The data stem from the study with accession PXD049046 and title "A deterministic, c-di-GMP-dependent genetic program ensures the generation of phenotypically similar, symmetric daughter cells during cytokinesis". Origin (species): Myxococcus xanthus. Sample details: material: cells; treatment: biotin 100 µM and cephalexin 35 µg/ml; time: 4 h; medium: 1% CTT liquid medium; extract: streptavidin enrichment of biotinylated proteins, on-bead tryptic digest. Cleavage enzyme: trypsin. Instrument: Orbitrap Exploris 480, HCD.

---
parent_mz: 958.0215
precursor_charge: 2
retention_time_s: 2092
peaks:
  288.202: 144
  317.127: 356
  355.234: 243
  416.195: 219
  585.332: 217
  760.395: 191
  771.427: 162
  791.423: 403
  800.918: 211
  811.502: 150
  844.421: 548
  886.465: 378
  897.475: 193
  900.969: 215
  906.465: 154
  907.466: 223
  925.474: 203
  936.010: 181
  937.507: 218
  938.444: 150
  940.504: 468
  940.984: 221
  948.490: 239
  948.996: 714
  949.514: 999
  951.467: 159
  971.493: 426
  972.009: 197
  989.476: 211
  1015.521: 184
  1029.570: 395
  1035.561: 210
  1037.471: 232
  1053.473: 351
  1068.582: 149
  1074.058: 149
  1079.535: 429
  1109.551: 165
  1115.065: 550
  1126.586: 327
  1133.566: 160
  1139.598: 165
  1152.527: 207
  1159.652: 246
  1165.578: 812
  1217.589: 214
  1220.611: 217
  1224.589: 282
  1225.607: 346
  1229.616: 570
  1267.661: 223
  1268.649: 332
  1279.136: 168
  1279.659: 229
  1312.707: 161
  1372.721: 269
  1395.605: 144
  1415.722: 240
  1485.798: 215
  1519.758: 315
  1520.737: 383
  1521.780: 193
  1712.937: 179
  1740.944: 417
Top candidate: GQGGLLFVTRPWPSMLR (highly likely)
Formula: C88H139N25O21S
Monoisotopic mass: 1914.0298 Da
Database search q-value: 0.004
Assigned peaks: precursor-17(2+) 949.514; b16 1740.944; b10 1029.570; y7 886.465; y9-17 1126.586; y11-17 1372.721; y12-17 1485.798; y15-17 1712.937; b12 1312.707; y2 288.202